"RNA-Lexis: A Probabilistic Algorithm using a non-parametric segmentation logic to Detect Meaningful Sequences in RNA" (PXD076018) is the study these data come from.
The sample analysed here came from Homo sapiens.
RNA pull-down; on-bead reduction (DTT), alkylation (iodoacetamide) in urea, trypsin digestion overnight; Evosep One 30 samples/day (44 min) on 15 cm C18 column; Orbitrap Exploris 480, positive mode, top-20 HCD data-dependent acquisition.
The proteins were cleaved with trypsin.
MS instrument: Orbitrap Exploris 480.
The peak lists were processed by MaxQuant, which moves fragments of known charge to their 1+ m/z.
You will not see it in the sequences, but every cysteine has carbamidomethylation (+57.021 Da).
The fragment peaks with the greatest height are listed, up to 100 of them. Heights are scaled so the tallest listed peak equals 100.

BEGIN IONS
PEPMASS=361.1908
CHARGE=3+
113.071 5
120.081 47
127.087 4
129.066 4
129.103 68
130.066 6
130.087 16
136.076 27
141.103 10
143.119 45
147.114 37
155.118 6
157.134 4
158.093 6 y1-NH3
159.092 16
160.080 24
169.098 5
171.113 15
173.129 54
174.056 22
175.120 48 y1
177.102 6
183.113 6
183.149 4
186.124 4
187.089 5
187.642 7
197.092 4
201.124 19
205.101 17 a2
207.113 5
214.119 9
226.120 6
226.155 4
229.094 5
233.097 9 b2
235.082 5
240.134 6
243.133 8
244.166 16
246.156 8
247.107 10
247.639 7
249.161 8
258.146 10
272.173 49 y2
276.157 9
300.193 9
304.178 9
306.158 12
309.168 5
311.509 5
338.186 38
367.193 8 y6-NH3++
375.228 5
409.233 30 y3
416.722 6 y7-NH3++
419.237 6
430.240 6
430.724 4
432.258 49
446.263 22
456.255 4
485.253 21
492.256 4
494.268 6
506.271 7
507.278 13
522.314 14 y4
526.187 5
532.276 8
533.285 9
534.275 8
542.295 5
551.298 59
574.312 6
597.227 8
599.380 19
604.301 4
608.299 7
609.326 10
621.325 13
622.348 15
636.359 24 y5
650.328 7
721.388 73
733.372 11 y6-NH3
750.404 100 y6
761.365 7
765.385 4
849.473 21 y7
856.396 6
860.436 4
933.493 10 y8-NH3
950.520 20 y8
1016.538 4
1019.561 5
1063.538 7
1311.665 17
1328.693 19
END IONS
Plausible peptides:
1) MTVNNLHPR - very high, 99%
PTMs: none | Molecular formula: C45H76N16O13S | Precursor mass error: +0.7 ppm | Matched intensity: 25% | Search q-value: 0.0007 | Neutral mass: 1080.551 Da | Order not fixed by the main ion series: none